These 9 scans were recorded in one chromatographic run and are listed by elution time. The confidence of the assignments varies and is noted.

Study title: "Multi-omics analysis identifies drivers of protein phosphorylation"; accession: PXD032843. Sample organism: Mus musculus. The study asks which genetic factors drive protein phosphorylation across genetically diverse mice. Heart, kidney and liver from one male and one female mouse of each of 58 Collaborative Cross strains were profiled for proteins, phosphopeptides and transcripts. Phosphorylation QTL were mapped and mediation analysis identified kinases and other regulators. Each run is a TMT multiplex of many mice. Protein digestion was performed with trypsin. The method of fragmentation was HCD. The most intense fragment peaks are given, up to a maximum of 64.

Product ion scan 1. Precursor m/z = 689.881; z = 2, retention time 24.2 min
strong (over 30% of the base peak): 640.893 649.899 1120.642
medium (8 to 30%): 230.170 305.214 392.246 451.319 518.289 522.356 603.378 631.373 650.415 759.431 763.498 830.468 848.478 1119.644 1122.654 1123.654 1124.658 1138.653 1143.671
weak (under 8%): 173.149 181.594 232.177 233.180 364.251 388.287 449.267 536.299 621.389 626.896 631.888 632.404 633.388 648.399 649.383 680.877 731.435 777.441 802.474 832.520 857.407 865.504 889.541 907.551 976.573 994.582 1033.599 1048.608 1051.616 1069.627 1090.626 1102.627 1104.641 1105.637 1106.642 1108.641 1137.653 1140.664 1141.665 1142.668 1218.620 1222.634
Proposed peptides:
1. [TMTpro]-SGS[Phospho]IQAK[TMTpro] (near certain)
Protein match: Nexilin (Nexn, Q7TPW1)
Protein's organism: Mus musculus
Order taken from the database: none
Interpreted peaks: 451.319 -> y1; 522.356 -> y2; 650.415 -> y3; 763.498 -> y4; 392.246 -> b1; 449.267 -> b2; 857.407 -> b5; 632.404 -> y3-H2O; 633.388 -> y3-NH3; 832.520 -> y5-H3PO4; 889.541 -> y6-H3PO4; 518.289 -> b3-H3PO4; 631.373 -> b4-H3PO4; 759.431 -> b5-H3PO4; 830.468 -> b6-H3PO4; 364.251 -> a1; 640.893 -> p-H3PO4^2+; 680.877 -> p-H2O^2+; 305.214 -> cleaved tag

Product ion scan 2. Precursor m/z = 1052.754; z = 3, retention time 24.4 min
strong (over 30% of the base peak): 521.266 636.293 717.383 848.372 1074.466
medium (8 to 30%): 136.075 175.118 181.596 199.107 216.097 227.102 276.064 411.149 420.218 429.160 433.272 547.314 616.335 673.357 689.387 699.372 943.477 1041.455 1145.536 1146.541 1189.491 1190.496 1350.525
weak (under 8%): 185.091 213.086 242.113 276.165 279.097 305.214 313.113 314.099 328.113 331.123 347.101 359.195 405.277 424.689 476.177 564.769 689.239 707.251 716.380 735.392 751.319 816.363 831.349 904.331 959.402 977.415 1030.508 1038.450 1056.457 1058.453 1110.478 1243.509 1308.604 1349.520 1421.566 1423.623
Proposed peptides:
1. [TMTpro]-QNS[Phospho]TPESDYDNTAC[Carbamidomethyl]DPEPDDTGSTR (likely)
2. [TMTpro]-QNST[Phospho]PESDYDNTAC[Carbamidomethyl]DPEPDDTGSTR (long shot)
Protein match: ARF GTPase-activating protein GIT2 (Git2, Q9JLQ2)
Protein's organism: Mus musculus
Interpreted peaks, assuming the first: 175.118 -> y1; 276.165 -> y2; 420.218 -> y4; 521.266 -> y5; 636.293 -> y6; 751.319 -> y7; 848.372 -> y8; 424.689 -> y8^2+; 977.415 -> y9; 1074.466 -> y10; 1189.491 -> y11; 1349.520 -> y12; 433.272 -> b1; 547.314 -> b2; 1041.455 -> b6; 1243.509 -> b8; 831.349 -> y8-NH3; 959.402 -> y9-H2O; 1056.457 -> y10-H2O; 616.335 -> b3-H3PO4; 717.383 -> b4-H3PO4; 943.477 -> b6-H3PO4; 1030.508 -> b7-H3PO4; 1110.478 -> b7-H2O; 1145.536 -> b8-H3PO4; 1308.604 -> b9-H3PO4; 1423.623 -> b10-H3PO4; 405.277 -> a1; 185.091 -> DP-CO internal; 199.107 -> TP internal; 213.086 -> DP internal; 216.097 -> NT internal; 227.102 -> PE internal; 276.064 -> C[Carbamidomethyl]D internal; 279.097 -> DY internal; 313.113 -> DNT-H2O internal; 328.113 -> PDD internal; 331.123 -> DNT internal; 347.101 -> AC[Carbamidomethyl]D internal; 429.160 -> PESD internal; 707.251 -> PESDYD internal; 136.075 -> immonium Y; 305.214 -> cleaved tag; 1146.541 -> b8-H3PO4 isotope; 1190.496 -> y11 isotope; 1350.525 -> y12 isotope

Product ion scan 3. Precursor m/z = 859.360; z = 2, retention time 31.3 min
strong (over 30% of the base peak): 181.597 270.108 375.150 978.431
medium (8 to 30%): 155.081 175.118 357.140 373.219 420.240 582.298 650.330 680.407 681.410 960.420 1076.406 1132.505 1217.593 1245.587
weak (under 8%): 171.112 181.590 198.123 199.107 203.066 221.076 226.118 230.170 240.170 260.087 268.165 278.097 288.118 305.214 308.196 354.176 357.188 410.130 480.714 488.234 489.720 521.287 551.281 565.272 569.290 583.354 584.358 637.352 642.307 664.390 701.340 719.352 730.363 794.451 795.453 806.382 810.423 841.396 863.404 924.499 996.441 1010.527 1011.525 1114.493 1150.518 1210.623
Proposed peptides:
1. [TMTpro]-DTES[Phospho]SGDPGLPGDS (likely)
2. [TMTpro]-DTESS[Phospho]GDPGLPGDS (long shot)
Protein match: Isoform 2 of Butyrophilin-like protein 10 (Btnl10, Q9JK39-2)
Protein's organism: Mus musculus
Interpreted peaks, assuming the first: 221.076 -> y2; 278.097 -> y3; 375.150 -> y4; 488.234 -> y5; 642.307 -> y7; 420.240 -> b1; 521.287 -> b2; 650.330 -> b3; 1076.406 -> b7; 203.066 -> y2-H2O; 260.087 -> y3-H2O; 357.140 -> y4-H2O; 719.352 -> b4-H3PO4; 806.382 -> b5-H3PO4; 863.404 -> b6-H3PO4; 978.431 -> b7-H3PO4; 1132.505 -> b9-H3PO4; 1245.587 -> b10-H3PO4; 155.081 -> PG internal; 171.112 -> GL internal; 268.165 -> PGL internal; 270.108 -> GDP internal; 305.214 -> cleaved tag

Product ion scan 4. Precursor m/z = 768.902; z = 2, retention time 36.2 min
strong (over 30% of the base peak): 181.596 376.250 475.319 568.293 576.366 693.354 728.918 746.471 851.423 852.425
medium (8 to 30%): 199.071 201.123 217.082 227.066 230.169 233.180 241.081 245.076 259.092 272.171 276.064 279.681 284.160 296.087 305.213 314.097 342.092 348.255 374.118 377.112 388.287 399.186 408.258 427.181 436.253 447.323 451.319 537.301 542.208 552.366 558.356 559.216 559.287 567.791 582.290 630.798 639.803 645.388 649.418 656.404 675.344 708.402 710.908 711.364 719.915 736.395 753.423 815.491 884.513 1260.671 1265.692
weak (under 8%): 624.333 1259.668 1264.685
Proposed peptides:
1. [TMTpro]-MTSS[Phospho]PPTK[TMTpro] (near certain)
Protein match: G-rich sequence factor 1 (Grsf1, Q8C5Q4)
Protein's organism: Mus musculus
Order taken from the database: none
Interpreted peaks: 451.319 -> y1; 552.366 -> y2; 649.418 -> y3; 746.471 -> y4; 436.253 -> b1; 537.301 -> b2; 624.333 -> b3; 815.491 -> y5-H3PO4; 693.354 -> b4-H3PO4; 408.258 -> a1; 719.915 -> p-H3PO4^2+; 305.213 -> cleaved tag

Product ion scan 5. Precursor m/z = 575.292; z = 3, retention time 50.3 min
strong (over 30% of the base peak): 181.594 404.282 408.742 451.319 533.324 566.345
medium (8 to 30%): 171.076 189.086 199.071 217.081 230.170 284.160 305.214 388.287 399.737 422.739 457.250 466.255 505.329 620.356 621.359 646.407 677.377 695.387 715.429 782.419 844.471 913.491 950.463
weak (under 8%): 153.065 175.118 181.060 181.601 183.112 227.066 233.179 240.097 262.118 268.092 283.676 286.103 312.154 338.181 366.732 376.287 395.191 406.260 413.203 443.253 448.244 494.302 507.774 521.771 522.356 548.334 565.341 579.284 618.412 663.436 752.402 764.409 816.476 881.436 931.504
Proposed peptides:
1. [TMTpro]-VEDT[Phospho]ISEDK[TMTpro] (near certain)
Protein match: Tip-associated protein (Nxf3, Q4ZGD9)
Protein's organism: Mus musculus
Order taken from the database: D3-I5
Interpreted peaks: 451.319 -> y1; 566.345 -> y2; 283.676 -> y2^2+; 695.387 -> y3; 782.419 -> y4; 404.282 -> b1; 533.324 -> b2; 548.334 -> y2-H2O; 677.377 -> y3-H2O; 764.409 -> y4-H2O; 844.471 -> b5-H3PO4; 931.504 -> b6-H3PO4; 376.287 -> a1; 505.329 -> a2; 620.356 -> a3; 189.086 -> SE-CO internal; 199.071 -> SE-H2O internal; 217.081 -> SE internal; 305.214 -> cleaved tag

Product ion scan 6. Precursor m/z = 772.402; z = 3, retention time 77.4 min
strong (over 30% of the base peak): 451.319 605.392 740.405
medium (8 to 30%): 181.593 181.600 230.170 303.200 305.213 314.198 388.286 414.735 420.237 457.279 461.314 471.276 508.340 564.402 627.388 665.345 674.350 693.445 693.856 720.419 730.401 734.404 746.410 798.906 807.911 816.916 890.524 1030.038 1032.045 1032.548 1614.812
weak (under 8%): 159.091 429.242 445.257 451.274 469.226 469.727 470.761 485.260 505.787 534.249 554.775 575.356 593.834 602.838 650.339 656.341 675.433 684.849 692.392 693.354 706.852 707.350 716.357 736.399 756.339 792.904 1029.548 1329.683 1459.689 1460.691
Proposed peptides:
1. [TMTpro]-RPS[Phospho]PDEPMTNLELK[TMTpro] (very likely)
Protein match: Cysteine and histidine-rich domain-containing protein 1 (Chordc1, Q9D1P4)
Protein's organism: Mus musculus
Order taken from the database: P2-D5, E6-L11
Interpreted peaks: 451.319 -> y1; 564.402 -> y2; 693.445 -> y3; 461.314 -> b1; 469.226 -> b5^2+; 675.433 -> y3-H2O; 627.388 -> b3-H3PO4; 707.350 -> b3-H2O; 314.198 -> b3-H3PO4^2+; 420.237 -> b5-H3PO4^2+; 305.213 -> cleaved tag; 469.727 -> b5^2+ isotope

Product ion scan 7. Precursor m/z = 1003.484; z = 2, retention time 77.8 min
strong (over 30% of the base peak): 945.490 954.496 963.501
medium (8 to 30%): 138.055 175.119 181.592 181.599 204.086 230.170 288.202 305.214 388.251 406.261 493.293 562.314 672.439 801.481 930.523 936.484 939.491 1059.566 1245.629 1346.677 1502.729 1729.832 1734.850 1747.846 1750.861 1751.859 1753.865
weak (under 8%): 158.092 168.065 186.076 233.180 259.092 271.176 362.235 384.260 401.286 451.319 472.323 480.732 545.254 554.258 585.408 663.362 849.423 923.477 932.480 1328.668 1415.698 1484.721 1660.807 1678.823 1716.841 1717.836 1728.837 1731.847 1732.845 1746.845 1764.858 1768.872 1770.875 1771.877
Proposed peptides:
1. [TMTpro]-TSS[Phospho]TGEEEESLAILR (very likely)
Protein match: Guanine nucleotide exchange factor DBS (Mcf2l, Q64096)
Protein's organism: Mus musculus
Order taken from the database: G5-E6
Interpreted peaks: 175.119 -> y1; 288.202 -> y2; 401.286 -> y3; 472.323 -> y4; 585.408 -> y5; 672.439 -> y6; 801.481 -> y7; 930.523 -> y8; 1059.566 -> y9; 1245.629 -> y11; 1346.677 -> y12; 406.261 -> b1; 493.293 -> b2; 158.092 -> y1-NH3; 271.176 -> y2-NH3; 384.260 -> y3-NH3; 1328.668 -> y12-H2O; 1415.698 -> y13-H3PO4; 1502.729 -> y14-H3PO4; 562.314 -> b3-H3PO4; 663.362 -> b4-H3PO4; 849.423 -> b6-H3PO4; 954.496 -> p-H3PO4^2+; 259.092 -> EE internal; 305.214 -> cleaved tag

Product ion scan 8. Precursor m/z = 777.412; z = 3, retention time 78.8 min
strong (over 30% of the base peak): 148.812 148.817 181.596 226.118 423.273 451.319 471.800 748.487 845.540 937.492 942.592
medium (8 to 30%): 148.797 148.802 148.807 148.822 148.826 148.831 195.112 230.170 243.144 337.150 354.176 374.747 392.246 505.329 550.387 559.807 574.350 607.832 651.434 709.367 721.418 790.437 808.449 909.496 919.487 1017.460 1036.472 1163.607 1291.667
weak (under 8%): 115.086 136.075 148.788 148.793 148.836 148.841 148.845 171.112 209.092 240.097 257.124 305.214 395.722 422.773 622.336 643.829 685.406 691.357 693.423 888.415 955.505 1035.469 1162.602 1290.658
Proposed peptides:
1. [TMTpro]-SLS[Phospho]FSEPQQPPPTVK[TMTpro] (near certain)
Protein match: Zinc finger protein 395 (Zfp395, E9Q5N9)
Protein's organism: Mus musculus
Order taken from the database: S3-E6, P7-Q9
Interpreted peaks: 451.319 -> y1; 550.387 -> y2; 651.434 -> y3; 748.487 -> y4; 374.747 -> y4^2+; 845.540 -> y5; 423.273 -> y5^2+; 942.592 -> y6; 471.800 -> y6^2+; 392.246 -> b1; 505.329 -> b2; 1035.469 -> b6; 574.350 -> b3-H3PO4; 721.418 -> b4-H3PO4; 808.449 -> b5-H3PO4; 888.415 -> b5-H2O; 937.492 -> b6-H3PO4; 1017.460 -> b6-H2O; 1162.602 -> b8-H3PO4; 1290.658 -> b9-H3PO4; 195.112 -> PP internal; 226.118 -> PQ internal; 257.124 -> QQ internal; 354.176 -> PQQ internal; 305.214 -> cleaved tag; 1036.472 -> b6 isotope; 1163.607 -> b8-H3PO4 isotope

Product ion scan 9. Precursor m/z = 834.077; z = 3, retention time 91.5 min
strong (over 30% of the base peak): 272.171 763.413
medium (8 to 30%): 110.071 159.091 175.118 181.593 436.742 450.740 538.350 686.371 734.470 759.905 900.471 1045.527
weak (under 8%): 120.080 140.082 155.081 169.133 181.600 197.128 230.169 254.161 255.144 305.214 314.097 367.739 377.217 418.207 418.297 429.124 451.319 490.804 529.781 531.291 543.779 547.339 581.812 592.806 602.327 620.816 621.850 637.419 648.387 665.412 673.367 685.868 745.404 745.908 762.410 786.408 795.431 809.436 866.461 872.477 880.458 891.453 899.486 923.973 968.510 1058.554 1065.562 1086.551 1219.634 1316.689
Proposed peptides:
1. [TMTpro]-IETDHWPGPPS[Phospho]LAAVGTDPR (near certain)
Protein match: Actin-binding LIM protein 1 (Ablim1, Q8K4G5)
Protein's organism: Mus musculus
Order taken from the database: P7-G8, P9-S11, A13-D18
Interpreted peaks: 175.118 -> y1; 272.171 -> y2; 786.408 -> y8; 899.486 -> y9; 418.297 -> b1; 547.339 -> b2; 648.387 -> b3; 763.413 -> b4; 900.471 -> b5; 450.740 -> b5^2+; 1086.551 -> b6; 543.779 -> b6^2+; 620.816 -> b8^2+; 254.161 -> y2-H2O; 255.144 -> y2-NH3; 968.510 -> y10-H3PO4; 1065.562 -> y11-H3PO4; 581.812 -> y12-H3PO4^2+; 1219.634 -> y13-H3PO4; 1316.689 -> y14-H3PO4; 745.404 -> b4-H2O; 872.477 -> a5; 1058.554 -> a6; 155.081 -> PG internal; 110.071 -> immonium H; 159.091 -> immonium W; 305.214 -> cleaved tag